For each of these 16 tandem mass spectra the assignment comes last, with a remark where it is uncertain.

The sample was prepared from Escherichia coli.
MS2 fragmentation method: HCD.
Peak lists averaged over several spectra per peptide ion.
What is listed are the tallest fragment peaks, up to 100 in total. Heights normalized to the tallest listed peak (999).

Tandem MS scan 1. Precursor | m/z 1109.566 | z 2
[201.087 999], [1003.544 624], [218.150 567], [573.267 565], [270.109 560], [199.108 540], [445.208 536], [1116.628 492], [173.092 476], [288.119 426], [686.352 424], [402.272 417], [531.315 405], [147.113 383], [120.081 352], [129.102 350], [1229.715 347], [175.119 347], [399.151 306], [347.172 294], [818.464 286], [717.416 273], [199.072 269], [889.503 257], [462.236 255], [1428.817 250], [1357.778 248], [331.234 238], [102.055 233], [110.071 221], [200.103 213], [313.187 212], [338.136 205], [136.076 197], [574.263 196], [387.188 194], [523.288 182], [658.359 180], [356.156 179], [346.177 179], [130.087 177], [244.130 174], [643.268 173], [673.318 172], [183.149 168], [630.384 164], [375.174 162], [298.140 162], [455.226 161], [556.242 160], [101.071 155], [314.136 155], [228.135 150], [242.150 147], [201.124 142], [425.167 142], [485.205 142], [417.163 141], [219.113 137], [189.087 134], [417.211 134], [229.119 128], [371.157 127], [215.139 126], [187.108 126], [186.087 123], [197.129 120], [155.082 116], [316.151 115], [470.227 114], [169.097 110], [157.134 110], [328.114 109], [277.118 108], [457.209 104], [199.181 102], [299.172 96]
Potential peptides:
1. AESEPEFAQLINATSVEAIAK	near certain
Theoretical neutral mass: 2217.1165 Da | Share of listed intensity explained: 72% | Residues whose order the peaks leave open: A1-E2, P5-F7
Fragment assignments: 101.071 = Imm-Q; 102.055 = Imm-E; 120.081 = Imm-F; 129.102 = y1-H2O+; 130.087 = y1-NH3+; 147.113 = y1+; 169.097 = int. SV-H2O; 173.092 = a2+; 186.087 = int. NA; 187.108 = int. SV; 189.087 = int. TS; 200.103 = int. AQ; 201.087 = b2+; 201.124 = y2-NH3+; 218.150 = y2+; 219.113 = int. FA; 228.135 = int. IN; 229.119 = int. VE; 242.150 = int. QL; 270.109 = b3-H2O+; 277.118 = int. EF; 288.119 = b3+; 298.140 = int. SVE-H2O; 299.172 = int. INA; 313.187 = int. AQL; 314.136 = int. SEP; 316.151 = int. SVE; 331.234 = y3+; 347.172 = int. FAQ; 387.188 = int. SVEA; 399.151 = b4-H2O+; 402.272 = y4+; 417.163 = b4+; 445.208 = int. PEFA; 531.315 = y5+; 573.267 = int. PEFAQ; 574.263 = int. PEFAQ isotope; 630.384 = y6+; 686.352 = int. PEFAQL; 717.416 = y7+; 818.464 = y8+; 889.503 = y9+; 1003.544 = y10+; 1116.628 = y11+; 1229.715 = y12+; 1357.778 = y13+; 1428.817 = y14+

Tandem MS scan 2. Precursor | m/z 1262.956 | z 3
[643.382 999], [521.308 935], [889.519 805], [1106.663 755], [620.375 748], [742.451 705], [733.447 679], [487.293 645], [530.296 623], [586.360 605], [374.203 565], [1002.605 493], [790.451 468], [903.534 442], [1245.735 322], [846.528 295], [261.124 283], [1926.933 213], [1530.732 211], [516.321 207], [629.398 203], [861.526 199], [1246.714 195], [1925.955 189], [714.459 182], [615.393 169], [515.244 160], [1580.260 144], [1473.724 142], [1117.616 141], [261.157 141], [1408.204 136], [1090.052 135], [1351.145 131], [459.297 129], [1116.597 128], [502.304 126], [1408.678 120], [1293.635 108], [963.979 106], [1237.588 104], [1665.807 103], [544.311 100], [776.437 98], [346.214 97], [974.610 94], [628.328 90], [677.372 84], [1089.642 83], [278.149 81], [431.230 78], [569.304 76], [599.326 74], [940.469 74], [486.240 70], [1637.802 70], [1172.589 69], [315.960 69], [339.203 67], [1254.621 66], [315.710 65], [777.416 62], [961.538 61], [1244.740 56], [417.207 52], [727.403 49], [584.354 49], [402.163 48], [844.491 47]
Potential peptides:
1. AAIDSGLVDMIDLELFTGDDQVKETVAYAHAHDVK	very likely
Theoretical neutral mass: 3785.8458 Da | Share of listed intensity explained: 10% | Residues whose order the peaks leave open: A1-G6, D9-I11, L13-E14, L15-G18, D19-A27, A29-H30, A31-K35
Fragment assignments: 515.244 = b6+; 569.304 = y5+; 628.328 = b7+; 727.403 = b8+; 777.416 = y7+; 940.469 = y8+; 1172.589 = y21++; 1293.635 = y23++; 1351.145 = y24++; 1530.732 = y27++; 1580.260 = y28++; 1925.955 = y17+; 1926.933 = y17+ isotope

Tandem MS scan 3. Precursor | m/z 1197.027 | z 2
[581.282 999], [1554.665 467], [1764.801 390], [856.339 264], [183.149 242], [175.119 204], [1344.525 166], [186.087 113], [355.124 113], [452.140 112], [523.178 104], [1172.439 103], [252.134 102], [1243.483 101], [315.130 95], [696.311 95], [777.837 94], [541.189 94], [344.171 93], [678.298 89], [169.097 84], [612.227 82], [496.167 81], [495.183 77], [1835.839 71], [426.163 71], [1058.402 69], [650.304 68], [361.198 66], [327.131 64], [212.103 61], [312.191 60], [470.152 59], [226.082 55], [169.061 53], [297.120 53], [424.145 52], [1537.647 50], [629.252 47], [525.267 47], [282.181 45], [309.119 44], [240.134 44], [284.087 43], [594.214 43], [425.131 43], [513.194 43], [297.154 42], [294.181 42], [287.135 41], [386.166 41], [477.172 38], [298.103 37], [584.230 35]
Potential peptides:
1. ANEN[+0.9840]GAAPLPLTANSDC[+57.0215]N[+0.9840]GYWR	near certain
Theoretical neutral mass: 2392.0390 Da | Share of listed intensity explained: 72% | Residues whose order the peaks leave open: A1-N2, N4-A6, P8-L9, P10-L11, S15-D16, G19-Y20
Fragment assignments: 169.061 = b2-NH3+; 169.097 = int. AP; 175.119 = y1+; 186.087 = b2+; 240.134 = int. AAP; 282.181 = int. APL; 287.135 = a3+; 294.181 = int. PLT-H2O; 297.120 = b3-H2O+; 297.154 = int. GAAP; 298.103 = b3-NH3+; 312.191 = int. PLT; 315.130 = b3+; 344.171 = y2-NH3+; 361.198 = y2+; 470.152 = b5-NH3+; 541.189 = b6-NH3+; 581.282 = y4+; 612.227 = b7-NH3+; 629.252 = b7+; 696.311 = y5+; 777.837 = y13++; 856.339 = y6+; 1058.402 = y8+; 1172.439 = y9+; 1243.483 = y10+; 1344.525 = y11+; 1537.647 = y13-NH3+; 1554.665 = y13+; 1764.801 = y15+; 1835.839 = y16+

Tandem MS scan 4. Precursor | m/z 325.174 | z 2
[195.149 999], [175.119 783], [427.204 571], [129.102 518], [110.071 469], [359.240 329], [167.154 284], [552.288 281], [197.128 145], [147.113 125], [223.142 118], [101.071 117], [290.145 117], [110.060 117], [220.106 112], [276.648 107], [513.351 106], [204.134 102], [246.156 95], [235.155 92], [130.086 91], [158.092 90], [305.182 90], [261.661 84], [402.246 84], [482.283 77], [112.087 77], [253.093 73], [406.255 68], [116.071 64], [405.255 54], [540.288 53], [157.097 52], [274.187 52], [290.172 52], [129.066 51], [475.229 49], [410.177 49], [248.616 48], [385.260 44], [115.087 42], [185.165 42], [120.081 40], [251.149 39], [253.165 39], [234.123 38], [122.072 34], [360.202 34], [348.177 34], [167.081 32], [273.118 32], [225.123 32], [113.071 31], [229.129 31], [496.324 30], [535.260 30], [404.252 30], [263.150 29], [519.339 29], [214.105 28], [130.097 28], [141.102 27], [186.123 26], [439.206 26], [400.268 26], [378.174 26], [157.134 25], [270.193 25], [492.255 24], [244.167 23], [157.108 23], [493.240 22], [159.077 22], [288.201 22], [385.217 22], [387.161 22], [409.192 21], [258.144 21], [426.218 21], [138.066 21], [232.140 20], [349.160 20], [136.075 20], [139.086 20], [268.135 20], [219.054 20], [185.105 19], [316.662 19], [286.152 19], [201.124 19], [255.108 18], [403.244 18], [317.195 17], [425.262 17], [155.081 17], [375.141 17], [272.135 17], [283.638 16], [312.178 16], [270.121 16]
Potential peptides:
1. AAFGGAR	very likely
Theoretical neutral mass: 648.3344 Da | Share of listed intensity explained: 16% | Residues whose order the peaks leave open: A1-F3
Fragment assignments: 112.087 = Imm-R-NH3; 115.087 = a2+; 120.081 = Imm-F; 157.108 = y1-H2O+; 158.092 = y1-NH3+; 175.119 = y1+; 229.129 = y2-NH3+; 246.156 = y2+; 272.135 = b3-H2O+; 286.152 = y3-NH3+; 316.662 = parent-NH3++; 360.202 = y4+; 475.229 = b6+

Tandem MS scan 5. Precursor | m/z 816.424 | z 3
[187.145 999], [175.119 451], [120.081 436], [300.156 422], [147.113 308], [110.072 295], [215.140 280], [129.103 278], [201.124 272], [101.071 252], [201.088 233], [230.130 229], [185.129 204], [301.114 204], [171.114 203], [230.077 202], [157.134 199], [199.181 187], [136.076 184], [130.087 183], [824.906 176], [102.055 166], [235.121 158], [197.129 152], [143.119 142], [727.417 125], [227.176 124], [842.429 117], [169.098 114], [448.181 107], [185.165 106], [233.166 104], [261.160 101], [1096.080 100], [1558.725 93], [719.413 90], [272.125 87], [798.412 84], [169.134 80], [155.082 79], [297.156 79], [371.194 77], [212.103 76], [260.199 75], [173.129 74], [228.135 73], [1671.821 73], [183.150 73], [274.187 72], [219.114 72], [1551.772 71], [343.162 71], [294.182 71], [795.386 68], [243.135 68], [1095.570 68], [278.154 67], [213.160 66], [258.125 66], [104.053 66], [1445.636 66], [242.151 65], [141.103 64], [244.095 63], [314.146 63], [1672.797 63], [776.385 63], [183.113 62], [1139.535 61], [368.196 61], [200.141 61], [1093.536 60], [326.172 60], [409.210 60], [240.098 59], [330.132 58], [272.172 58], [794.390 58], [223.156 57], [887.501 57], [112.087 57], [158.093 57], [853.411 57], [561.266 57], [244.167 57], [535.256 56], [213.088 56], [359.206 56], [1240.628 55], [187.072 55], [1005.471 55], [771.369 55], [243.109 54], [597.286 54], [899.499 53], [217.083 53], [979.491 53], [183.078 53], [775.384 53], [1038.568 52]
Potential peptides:
1. ALDILTATPPDVFNHN[+0.9840]LENVPR	very likely
Theoretical neutral mass: 2446.2492 Da | Share of listed intensity explained: 28% | Residues whose order the peaks leave open: A1-L2, I4-T8, P10-V12, L17-V20
Fragment assignments: 102.055 = Imm-E; 110.072 = Imm-H; 112.087 = Imm-R-NH3; 120.081 = Imm-F; 157.134 = a2+; 158.093 = y1-NH3+; 175.119 = y1+; 185.129 = b2+; 272.172 = y2+; 300.156 = b3+; 343.162 = int. ENV; 371.194 = int. TATP; 409.210 = int. PPDV; 597.286 = y5-NH3+; 727.417 = y6+; 776.385 = y13++; 824.906 = y14++; 842.429 = y7+; 979.491 = y8+; 1093.536 = y9+; 1240.628 = y10+; 1551.772 = y13+

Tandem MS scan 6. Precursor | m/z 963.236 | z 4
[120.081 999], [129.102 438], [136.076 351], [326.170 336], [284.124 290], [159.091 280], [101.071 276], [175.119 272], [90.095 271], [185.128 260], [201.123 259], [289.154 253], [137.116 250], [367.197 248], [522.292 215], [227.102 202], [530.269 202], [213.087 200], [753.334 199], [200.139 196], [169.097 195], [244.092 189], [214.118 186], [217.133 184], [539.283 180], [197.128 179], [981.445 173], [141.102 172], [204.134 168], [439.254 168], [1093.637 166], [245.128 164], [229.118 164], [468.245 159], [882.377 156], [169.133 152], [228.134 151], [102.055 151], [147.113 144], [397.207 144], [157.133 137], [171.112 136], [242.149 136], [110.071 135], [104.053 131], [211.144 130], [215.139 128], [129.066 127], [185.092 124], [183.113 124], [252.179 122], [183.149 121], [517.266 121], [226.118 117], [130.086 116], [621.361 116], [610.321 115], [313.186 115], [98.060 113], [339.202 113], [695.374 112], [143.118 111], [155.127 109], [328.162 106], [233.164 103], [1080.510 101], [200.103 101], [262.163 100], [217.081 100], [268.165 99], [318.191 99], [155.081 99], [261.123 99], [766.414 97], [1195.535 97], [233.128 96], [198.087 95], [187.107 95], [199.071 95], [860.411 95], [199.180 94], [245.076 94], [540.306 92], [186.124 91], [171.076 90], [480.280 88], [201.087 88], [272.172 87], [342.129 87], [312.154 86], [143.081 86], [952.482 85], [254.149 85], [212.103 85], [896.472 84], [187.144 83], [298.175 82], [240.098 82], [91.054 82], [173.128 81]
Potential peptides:
1. AIIFGTPTRFGNMSGQMRTFLDQTGGLWASGALYGK	toss-up
Fragment assignments: 101.071 = Imm-Q; 104.053 = Imm-M; 120.081 = Imm-F; 129.102 = y1-H2O+; 130.086 = y1-NH3+; 136.076 = Imm-Y; 147.113 = y1+; 157.133 = a2+; 159.091 = Imm-W; 185.128 = b2+; 186.124 = y2-H2O+; 187.107 = y2-NH3+; 204.134 = y2+; 228.134 = int. GGL; 242.149 = int. GAL; 367.197 = y3+; 480.280 = y4+; 695.374 = y7+; 766.414 = y8+; 952.482 = y9+

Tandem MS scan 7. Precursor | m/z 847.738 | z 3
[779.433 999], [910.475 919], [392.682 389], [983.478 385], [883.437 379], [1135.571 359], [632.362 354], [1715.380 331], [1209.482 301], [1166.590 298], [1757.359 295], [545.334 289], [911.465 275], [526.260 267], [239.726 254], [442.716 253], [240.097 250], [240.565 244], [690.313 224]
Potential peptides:
1. [+42.0106]-AM[+15.9949]TYHLDVVSAEQQMFSGLVEK	toss-up
Fragment assignments: 545.334 = y5+; 632.362 = y6+; 779.433 = y7+; 910.475 = y8+; 911.465 = y8+ isotope; 1166.590 = y10+

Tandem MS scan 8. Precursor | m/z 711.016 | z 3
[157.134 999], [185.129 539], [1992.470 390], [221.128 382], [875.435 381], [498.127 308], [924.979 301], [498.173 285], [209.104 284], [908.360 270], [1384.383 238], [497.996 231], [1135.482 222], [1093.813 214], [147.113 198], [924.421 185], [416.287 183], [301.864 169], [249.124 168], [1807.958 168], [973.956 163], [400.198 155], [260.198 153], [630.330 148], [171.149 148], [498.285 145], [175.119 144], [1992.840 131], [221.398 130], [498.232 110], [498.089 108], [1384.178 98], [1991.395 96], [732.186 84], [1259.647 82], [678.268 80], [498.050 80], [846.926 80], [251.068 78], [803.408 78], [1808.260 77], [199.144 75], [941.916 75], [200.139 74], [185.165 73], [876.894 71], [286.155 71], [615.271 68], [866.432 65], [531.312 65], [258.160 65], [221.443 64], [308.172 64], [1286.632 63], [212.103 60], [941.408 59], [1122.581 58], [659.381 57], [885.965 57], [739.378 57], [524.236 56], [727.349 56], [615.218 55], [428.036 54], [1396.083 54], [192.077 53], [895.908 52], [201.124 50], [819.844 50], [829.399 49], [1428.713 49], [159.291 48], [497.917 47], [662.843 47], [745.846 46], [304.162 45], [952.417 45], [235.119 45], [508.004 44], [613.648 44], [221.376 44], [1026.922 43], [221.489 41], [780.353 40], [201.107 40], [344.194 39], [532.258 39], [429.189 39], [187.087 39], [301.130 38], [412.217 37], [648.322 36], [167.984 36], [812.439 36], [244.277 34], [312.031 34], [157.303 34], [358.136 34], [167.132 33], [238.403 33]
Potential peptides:
1. AIVGSGAFAHSSGIH[+79.9663]QDGVLK	very likely
Theoretical neutral mass: 2130.0259 Da | Share of listed intensity explained: 23% | Residues whose order the peaks leave open: A1-I2, S5-H15, G18-V19
Fragment assignments: 147.113 = y1+; 157.134 = a2+; 185.129 = b2+; 200.139 = y4-NH3++; 260.198 = y2+; 416.287 = y4+; 531.312 = y5+; 659.381 = y6+; 895.908 = y17++; 924.421 = y18++; 973.956 = y19++

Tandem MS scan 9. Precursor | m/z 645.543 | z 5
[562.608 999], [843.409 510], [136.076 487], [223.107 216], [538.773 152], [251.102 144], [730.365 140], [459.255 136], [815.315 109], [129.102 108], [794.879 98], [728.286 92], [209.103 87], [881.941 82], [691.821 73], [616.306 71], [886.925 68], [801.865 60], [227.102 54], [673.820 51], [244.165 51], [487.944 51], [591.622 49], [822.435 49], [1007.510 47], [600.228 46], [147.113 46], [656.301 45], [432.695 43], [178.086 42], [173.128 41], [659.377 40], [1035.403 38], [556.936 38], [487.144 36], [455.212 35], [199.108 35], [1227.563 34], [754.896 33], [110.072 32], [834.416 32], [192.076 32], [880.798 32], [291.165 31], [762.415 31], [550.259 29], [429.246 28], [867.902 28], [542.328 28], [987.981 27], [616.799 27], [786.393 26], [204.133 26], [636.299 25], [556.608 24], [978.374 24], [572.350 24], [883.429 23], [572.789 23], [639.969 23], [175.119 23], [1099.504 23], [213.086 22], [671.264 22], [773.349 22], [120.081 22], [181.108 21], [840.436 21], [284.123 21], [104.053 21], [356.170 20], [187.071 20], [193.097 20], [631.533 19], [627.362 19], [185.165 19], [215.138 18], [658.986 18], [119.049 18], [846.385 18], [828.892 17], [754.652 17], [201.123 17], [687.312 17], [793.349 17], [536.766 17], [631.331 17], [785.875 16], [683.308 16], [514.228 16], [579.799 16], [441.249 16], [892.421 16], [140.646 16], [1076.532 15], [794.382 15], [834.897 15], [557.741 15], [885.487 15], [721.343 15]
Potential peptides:
1. AHFTKPNIVIKPN[+0.9840]ANSRPTGDTTGYLANPK	likely
2. AHFTKPN[+0.9840]IVIKPNANSRPTGDTTGYLANPK	long shot
The fragments leave the site open.
Fragment assignments for the first candidate: 110.072 = Imm-H; 120.081 = Imm-F; 129.102 = y1-H2O+; 136.076 = Imm-Y; 147.113 = y1+; 181.108 = a2+; 209.103 = b2+; 244.165 = y2+; 356.170 = b3+; 429.246 = y4+; 487.944 = b13+++; 542.328 = y5+; 631.331 = y29^5; 631.533 = y29^5 isotope; 658.986 = y19+++; 762.415 = y7+; 840.436 = b24+++; 881.941 = y17++; 987.981 = y19++

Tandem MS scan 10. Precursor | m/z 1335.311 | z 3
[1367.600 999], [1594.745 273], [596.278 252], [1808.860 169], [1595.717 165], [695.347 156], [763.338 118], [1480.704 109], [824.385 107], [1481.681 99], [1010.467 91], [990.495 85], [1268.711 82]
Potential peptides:
1. AFNN[+0.9840]YGLPIPTATGGATQSGYLTLNLPEMWEVSGYNR	long shot
2. AFN[+0.9840]NYGLPIPTATGGATQSGYLTLNLPEMWEVSGYNR	long shot
3. AFNNYGLPIPTATGGATQSGYLTLN[+0.9840]LPEMWEVSGYNR	long shot
The fragments leave the site open.
Fragment assignments for the first candidate: 596.278 = y5+; 695.347 = y6+; 763.338 = b7-H2O+; 824.385 = y7+; 1010.467 = y8+; 1367.600 = y11+; 1480.704 = y12+; 1594.745 = y13+; 1808.860 = y15+

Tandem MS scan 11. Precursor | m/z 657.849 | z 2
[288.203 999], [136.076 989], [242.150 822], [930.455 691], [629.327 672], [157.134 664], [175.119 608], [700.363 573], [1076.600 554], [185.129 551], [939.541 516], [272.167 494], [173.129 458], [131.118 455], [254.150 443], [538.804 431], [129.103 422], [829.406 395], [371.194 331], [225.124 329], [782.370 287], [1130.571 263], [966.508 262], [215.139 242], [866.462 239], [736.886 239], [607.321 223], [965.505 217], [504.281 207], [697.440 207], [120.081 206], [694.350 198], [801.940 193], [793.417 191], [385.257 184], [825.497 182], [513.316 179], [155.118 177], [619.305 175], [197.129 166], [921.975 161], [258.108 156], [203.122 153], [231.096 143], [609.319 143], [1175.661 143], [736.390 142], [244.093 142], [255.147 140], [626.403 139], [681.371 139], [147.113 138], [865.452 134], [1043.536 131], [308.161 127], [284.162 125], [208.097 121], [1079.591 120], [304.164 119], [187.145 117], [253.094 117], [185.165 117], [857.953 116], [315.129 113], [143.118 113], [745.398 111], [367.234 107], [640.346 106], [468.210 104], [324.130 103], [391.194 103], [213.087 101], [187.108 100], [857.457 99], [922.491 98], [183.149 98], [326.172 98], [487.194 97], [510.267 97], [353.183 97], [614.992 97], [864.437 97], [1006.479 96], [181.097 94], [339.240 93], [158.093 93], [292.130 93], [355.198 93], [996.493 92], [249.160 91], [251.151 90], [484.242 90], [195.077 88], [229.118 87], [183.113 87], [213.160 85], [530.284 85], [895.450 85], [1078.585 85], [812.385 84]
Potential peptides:
1. ALSLTEAPEDLR	near certain
Theoretical neutral mass: 1313.6827 Da | Share of listed intensity explained: 28% | Residues whose order the peaks leave open: A1-L2, P8-D10
Fragment assignments: 157.134 = a2+; 158.093 = y1-NH3+; 175.119 = y1+; 185.129 = b2+; 254.150 = b3-H2O+; 288.203 = y2+; 367.234 = b4-H2O+; 629.327 = y5+; 700.363 = y6+; 812.385 = y7-NH3+; 829.406 = y7+; 930.455 = y8+; 1043.536 = y9+; 1130.571 = y10+

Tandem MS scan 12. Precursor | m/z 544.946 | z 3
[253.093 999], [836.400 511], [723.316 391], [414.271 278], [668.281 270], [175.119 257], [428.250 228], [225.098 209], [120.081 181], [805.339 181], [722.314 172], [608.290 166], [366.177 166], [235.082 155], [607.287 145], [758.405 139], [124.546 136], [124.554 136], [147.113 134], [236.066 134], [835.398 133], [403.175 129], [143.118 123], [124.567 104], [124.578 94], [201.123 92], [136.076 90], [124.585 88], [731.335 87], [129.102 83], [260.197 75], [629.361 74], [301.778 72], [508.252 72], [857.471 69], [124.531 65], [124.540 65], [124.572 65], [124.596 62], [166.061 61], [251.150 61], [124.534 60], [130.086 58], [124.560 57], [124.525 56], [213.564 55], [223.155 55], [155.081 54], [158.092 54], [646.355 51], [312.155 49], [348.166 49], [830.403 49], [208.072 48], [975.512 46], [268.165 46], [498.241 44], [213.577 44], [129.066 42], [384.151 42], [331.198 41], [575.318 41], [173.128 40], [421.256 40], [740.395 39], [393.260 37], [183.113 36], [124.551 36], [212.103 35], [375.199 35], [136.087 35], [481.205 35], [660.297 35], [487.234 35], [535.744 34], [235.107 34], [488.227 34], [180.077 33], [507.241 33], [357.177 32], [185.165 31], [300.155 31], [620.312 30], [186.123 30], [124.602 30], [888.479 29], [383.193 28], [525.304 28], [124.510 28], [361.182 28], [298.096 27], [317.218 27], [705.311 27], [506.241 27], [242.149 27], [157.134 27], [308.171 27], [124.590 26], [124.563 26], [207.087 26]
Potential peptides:
1. AGLDFNSAVESQPGIK	very likely
Theoretical neutral mass: 1631.8155 Da | Share of listed intensity explained: 14% | Residues whose order the peaks leave open: A1-G2, F5-A8, S11-Q12
Fragment assignments: 120.081 = Imm-F; 129.066 = b2+; 129.102 = y1-H2O+; 130.086 = y1-NH3+; 147.113 = y1+; 242.149 = b3+; 260.197 = y2+; 317.218 = y3+; 357.177 = b4+; 414.271 = y4+; 525.304 = y5-NH3+; 629.361 = y6+; 740.395 = y7-H2O+; 758.405 = y7+; 857.471 = y8+

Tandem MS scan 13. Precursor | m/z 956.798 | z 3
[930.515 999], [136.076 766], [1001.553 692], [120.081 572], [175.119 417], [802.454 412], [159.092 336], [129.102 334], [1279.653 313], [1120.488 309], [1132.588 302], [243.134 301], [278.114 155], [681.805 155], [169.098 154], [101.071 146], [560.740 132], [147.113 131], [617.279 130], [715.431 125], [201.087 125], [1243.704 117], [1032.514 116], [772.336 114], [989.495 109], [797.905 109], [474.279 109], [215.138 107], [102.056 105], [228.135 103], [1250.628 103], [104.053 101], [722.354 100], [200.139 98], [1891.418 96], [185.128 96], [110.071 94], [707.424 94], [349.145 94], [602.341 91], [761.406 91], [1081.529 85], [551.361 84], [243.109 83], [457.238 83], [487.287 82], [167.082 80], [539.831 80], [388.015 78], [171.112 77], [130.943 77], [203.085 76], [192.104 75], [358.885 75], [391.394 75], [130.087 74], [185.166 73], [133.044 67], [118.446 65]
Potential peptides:
1. AC[+57.0215]GPTGEVNYALEGAVFMAGASIQWLR	very likely
Theoretical neutral mass: 2867.3735 Da | Share of listed intensity explained: 67% | Residues whose order the peaks leave open: A1-V8, N9-A11, L12-V16, G20-A21, W25-L26
Fragment assignments: 101.071 = Imm-Q; 102.056 = Imm-E; 104.053 = Imm-M; 120.081 = Imm-F; 133.044 = Imm-C(cam); 136.076 = Imm-Y; 159.092 = Imm-W; 171.112 = int. AV; 175.119 = y1+; 185.128 = int. AL; 203.085 = int. MA; 215.138 = int. LE-CO; 228.135 = int. GAV; 243.134 = int. LE; 278.114 = int. NY; 349.145 = int. NYA; 474.279 = y3+; 602.341 = y4+; 715.431 = y5+; 772.336 = b8+; 802.454 = y6+; 930.515 = y8+; 1001.553 = y9+; 1120.488 = b11+; 1132.588 = y10+; 1279.653 = y11+

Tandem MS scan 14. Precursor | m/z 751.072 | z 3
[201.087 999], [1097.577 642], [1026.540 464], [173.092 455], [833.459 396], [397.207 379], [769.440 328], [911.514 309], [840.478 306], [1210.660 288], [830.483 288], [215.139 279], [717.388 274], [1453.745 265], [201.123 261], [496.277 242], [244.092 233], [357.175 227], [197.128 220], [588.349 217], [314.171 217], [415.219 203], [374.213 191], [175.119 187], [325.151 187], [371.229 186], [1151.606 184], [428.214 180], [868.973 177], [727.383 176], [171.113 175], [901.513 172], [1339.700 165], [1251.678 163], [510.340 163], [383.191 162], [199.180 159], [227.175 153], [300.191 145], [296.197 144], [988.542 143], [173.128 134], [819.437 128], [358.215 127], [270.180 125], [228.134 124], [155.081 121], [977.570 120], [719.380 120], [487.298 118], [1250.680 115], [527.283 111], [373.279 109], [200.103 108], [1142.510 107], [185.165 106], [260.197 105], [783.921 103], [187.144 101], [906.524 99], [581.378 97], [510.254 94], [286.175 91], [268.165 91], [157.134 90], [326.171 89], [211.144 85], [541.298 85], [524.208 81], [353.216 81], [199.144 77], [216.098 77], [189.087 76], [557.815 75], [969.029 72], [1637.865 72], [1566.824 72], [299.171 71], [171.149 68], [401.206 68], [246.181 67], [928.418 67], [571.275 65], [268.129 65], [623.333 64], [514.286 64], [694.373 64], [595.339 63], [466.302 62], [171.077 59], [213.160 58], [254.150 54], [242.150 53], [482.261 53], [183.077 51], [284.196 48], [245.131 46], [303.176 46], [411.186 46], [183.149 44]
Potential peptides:
1. AEITVVAIN[+0.9840]ELADAAGMAHLLK	near certain
Theoretical neutral mass: 2250.1930 Da | Share of listed intensity explained: 42% | Residues whose order the peaks leave open: V6-N9, G16-M17, L21-K22
Fragment assignments: 173.092 = a2+; 183.077 = b2-H2O+; 187.144 = y3++; 200.103 = int. AAG; 201.087 = b2+; 260.197 = y2+; 270.180 = int. VVA; 284.196 = int. VAI; 286.175 = a3+; 300.191 = int. TVV; 314.171 = b3+; 371.229 = int. TVVA; 373.279 = y3+; 397.207 = b4-H2O+; 415.219 = b4+; 496.277 = b5-H2O+; 510.340 = y4+; 514.286 = b5+; 581.378 = y5+; 595.339 = b6-H2O+; 727.383 = y21+++; 769.440 = y7+; 840.478 = y8+; 911.514 = y9+; 1026.540 = y10+; 1097.577 = y11+; 1210.660 = y12+; 1339.700 = y13+

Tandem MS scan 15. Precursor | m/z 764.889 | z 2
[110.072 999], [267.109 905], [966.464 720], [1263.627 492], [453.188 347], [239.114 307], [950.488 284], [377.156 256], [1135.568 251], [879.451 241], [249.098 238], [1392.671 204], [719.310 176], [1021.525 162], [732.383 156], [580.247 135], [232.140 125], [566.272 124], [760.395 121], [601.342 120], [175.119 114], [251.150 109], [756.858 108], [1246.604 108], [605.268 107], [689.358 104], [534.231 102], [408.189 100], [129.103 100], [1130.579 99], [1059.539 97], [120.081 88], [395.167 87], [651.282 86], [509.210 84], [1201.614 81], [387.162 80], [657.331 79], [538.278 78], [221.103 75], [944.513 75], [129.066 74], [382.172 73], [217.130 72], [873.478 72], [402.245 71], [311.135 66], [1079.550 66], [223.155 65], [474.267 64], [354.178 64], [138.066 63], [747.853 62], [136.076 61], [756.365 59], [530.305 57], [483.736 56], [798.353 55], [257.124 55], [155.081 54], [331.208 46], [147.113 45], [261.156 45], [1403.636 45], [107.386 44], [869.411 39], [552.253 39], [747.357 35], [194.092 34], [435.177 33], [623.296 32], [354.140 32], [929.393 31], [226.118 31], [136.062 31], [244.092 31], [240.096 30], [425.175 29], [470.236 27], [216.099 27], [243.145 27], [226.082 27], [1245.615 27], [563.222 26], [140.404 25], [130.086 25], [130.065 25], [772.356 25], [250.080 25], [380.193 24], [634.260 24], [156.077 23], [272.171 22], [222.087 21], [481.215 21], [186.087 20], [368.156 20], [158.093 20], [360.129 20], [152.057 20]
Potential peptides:
1. AGAQAADALASQVNNK	very likely
Theoretical neutral mass: 1527.7641 Da | Share of listed intensity explained: 11% | Residues whose order the peaks leave open: A1-G2, A3-Q4, S11-Q12, V13-N14
Fragment assignments: 129.066 = b2+; 129.103 = y1-H2O+; 130.086 = y1-NH3+; 147.113 = y1+; 243.145 = y2-H2O+; 261.156 = y2+; 311.135 = b4-NH3+; 382.172 = b5-NH3+; 470.236 = b6+; 474.267 = y4+; 689.358 = y6+; 760.395 = y7+; 873.478 = y8+; 944.513 = y9+; 1059.539 = y10+; 1130.579 = y11+; 1201.614 = y12+

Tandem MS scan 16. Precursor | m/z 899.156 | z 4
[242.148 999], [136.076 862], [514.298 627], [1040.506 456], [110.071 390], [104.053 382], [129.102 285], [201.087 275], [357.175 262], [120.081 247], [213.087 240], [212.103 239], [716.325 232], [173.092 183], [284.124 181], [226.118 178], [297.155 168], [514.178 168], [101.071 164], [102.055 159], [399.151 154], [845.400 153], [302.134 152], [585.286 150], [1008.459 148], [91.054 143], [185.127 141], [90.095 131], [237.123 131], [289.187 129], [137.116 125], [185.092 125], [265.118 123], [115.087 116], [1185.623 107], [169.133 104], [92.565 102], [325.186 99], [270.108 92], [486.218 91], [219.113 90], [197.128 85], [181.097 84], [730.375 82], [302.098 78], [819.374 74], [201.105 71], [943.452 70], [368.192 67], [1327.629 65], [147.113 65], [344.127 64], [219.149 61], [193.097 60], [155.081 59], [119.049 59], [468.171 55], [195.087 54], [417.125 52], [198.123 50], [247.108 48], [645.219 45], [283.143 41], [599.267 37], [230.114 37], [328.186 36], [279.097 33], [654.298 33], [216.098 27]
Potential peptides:
1. AETYFVALDDTGHVINSGYQTCAEYDTDPQAAK	very likely
Theoretical neutral mass: 3592.5940 Da | Share of listed intensity explained: 42% | Residues whose order the peaks leave open: A1-E2, Y4-E24, T27-D28, P29-Q30
Fragment assignments: 101.071 = Imm-Q; 102.055 = Imm-E; 110.071 = Imm-H; 120.081 = Imm-F; 129.102 = y1-H2O+; 136.076 = Imm-Y; 147.113 = y1+; 173.092 = a2+; 201.087 = b2+; 284.124 = b3-H2O+; 289.187 = y3+; 297.155 = int. PQA; 302.134 = b3+; 357.175 = y7-NH3++; 368.192 = int. PQAA; 514.298 = y5+; 730.375 = y7+; 845.400 = y8+; 1008.459 = y9+